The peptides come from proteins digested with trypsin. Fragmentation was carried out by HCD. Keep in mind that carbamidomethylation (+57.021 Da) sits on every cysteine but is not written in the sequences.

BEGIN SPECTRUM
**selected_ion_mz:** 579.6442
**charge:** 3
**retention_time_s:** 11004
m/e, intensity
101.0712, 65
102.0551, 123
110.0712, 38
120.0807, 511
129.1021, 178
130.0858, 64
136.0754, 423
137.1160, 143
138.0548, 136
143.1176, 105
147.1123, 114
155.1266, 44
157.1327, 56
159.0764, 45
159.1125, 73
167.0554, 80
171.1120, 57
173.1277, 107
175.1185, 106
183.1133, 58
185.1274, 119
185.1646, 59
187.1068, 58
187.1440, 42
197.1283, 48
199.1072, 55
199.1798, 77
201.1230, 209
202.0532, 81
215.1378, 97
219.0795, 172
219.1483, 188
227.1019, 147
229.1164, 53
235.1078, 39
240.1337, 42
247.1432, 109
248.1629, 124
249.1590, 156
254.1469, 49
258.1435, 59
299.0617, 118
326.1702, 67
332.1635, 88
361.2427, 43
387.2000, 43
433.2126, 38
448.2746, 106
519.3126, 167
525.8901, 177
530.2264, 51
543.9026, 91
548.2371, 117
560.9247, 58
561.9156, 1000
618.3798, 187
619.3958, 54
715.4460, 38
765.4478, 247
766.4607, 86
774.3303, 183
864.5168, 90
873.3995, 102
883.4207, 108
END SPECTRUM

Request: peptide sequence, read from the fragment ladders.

Neutral mass 1735.911 Da (precursor m/z 579.6442, 3+).

From a start of water plus a proton (19.018), the y ions read from the C-terminal end:
y1 147.1123: +128.0945 = K
y2 248.1629: +101.0506 = T
y3 361.2427: +113.0798 = L/I
y4 448.2746: +87.0319 = S
y5 519.3126: +71.0380 = A
y6 618.3798: +99.0672 = V
y7 765.4478: +147.0680 = F
y8 864.5168: +99.0690 = V
From the final y ion to the whole peptide (MH+): 872.40 = a gap, left open

b ladder as read from the N-terminus, with a proton (1.007) as the base:
b2 219.0795: +218.0722 = a gap that fits A + M(+15.99), or M + S (order open)
b3 332.1635: +113.0840 = L/I
b4 433.2126: +101.0491 = T
b5 548.2371: +115.0245 = D
b7 774.3303: +226.0932 = a gap that fits E + P (order open)
b8 873.3995: +99.0692 = V

What the steps support is [218.0722]LTD[226.0932]VVFVASLTK; they leave the rest open. Mass does not tell L from I, so L stands for either.

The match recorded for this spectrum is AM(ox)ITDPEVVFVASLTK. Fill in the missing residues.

The gap of 218.0722 is AM(ox), calculated 218.073.
The gap of 226.0932 is PE, calculated 226.095.
Calculated mass 1735.907 Da; observed 1735.911 Da.

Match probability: 0.99
Annotated peaks:
imm F	120.08
y7	765.45
y6	618.38
b7	774.33
y1-H2O	129.10
b2	219.08
y5	519.31
y2	248.16
imm E	102.06
b5	548.24
y1	147.11
y4	448.27
b8	873.40
y8	864.52
b3	332.16
int(PEV)	326.17
y1-NH3	130.09
int(VAS)	258.14
b5-H2O	530.23
y3	361.24
int(VAS-H2O)	240.13
b4	433.21